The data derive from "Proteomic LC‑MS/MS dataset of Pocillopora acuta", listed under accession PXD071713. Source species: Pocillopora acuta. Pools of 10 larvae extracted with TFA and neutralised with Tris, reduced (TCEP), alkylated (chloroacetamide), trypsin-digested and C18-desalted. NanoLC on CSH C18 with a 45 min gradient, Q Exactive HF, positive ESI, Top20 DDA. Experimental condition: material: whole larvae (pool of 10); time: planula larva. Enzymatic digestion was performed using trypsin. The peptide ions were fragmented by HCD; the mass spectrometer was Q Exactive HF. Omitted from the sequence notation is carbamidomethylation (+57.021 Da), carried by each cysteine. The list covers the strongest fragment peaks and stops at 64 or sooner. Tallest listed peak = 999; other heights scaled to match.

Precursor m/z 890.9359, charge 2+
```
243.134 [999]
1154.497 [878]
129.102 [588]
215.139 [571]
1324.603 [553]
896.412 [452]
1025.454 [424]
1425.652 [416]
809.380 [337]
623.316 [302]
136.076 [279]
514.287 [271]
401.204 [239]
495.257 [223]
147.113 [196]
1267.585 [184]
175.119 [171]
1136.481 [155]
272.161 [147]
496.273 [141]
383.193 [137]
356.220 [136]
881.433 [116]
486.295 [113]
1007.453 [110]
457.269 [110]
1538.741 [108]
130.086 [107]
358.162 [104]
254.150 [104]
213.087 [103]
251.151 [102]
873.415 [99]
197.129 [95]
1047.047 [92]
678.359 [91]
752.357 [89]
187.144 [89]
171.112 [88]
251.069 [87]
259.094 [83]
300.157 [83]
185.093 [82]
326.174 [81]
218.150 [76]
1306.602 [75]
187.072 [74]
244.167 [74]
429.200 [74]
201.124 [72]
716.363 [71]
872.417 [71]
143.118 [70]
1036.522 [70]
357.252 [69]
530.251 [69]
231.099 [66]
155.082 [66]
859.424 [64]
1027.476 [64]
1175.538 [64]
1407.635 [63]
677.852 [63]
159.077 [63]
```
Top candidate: LEITGIEESGEGAGGYAK, 0.99
Modified residues: none
Formula: C76H121N19O30
Precursor mass error: +2.6 ppm
Bond coverage: 13 of 17
Stretches of unproven order: L1-E2, G12-A13, G14-Y16
Peak labels:
ion	m/z
b2	243.134
y12	1154.497
y1-H2O	129.102
a2	215.139
y14	1324.603
y10	896.412
y11	1025.454
y15	1425.652
y9	809.380
y7	623.316
imm. Y	136.076
b5	514.287
internal EITG	401.204
y5	495.257
y1	147.113
y13	1267.585
y12-H2O	1136.481
internal ITG	272.161
b5-H2O	496.273
b3	356.220
a5	486.295
y11-H2O	1007.453
b4	457.269
y16	1538.741
y1-NH3	130.086
internal ITG-H2O	254.150
y8	752.357
internal GI	171.112
internal EE	259.094
internal GIE	300.157
y2	218.150
y14-H2O	1306.602
internal GE	187.072
internal GIEE	429.200
y2-NH3	201.124
internal GI-CO	143.118
internal EE-CO	231.099
y15-H2O	1407.635
internal TG	159.077